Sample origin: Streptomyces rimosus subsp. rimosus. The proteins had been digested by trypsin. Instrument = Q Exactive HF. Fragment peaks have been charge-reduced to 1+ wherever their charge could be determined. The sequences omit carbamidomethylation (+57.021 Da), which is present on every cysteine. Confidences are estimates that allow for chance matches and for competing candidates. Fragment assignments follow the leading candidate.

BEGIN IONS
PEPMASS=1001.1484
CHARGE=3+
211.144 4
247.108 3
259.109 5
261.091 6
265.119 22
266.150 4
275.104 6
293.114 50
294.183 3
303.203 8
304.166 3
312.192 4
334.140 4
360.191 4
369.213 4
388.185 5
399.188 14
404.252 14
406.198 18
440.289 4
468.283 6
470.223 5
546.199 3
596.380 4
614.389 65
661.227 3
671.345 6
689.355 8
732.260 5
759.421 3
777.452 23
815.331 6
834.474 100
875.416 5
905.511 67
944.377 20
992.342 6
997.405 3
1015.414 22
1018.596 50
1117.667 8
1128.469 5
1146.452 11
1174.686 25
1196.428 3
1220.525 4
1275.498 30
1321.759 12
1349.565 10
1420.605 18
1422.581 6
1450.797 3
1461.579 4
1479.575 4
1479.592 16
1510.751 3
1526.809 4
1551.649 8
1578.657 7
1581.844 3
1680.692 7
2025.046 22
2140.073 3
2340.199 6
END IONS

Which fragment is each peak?
m/z 834.474: y8
m/z 905.511: y9
m/z 614.389: y6
m/z 293.114: b2
m/z 1018.596: y10
m/z 1174.686: y12
m/z 777.452: y7
m/z 265.119: a2
m/z 406.198: b3
m/z 1420.605: b13
m/z 399.188: int PSVD
m/z 404.252: y4
m/z 1321.759: y13
m/z 1349.565: b12
m/z 689.355: b6
m/z 1117.667: y11
m/z 303.203: y3
m/z 1551.649: b14
m/z 1680.692: b15
m/z 275.104: b2-H2O
m/z 261.091: int ME
m/z 671.345: b6-H2O
m/z 468.283: int PLTGV
m/z 388.185: b3-H2O
m/z 875.416: b8
m/z 470.223: int PSVDA
m/z 369.213: int PLTG
m/z 334.140: int EFG
m/z 312.192: int PLT
m/z 211.144: int IP
m/z 596.380: y6-H2O
m/z 1220.525: b11
m/z 1450.797: y14
m/z 1581.844: y15
m/z 294.183: int PLT-H2O
m/z 304.166: int FGV

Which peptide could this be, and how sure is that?
1. EYIPSVDAGCQEAMEFGVLAGYPLTGVK, secure

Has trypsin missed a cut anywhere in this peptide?
None were missed.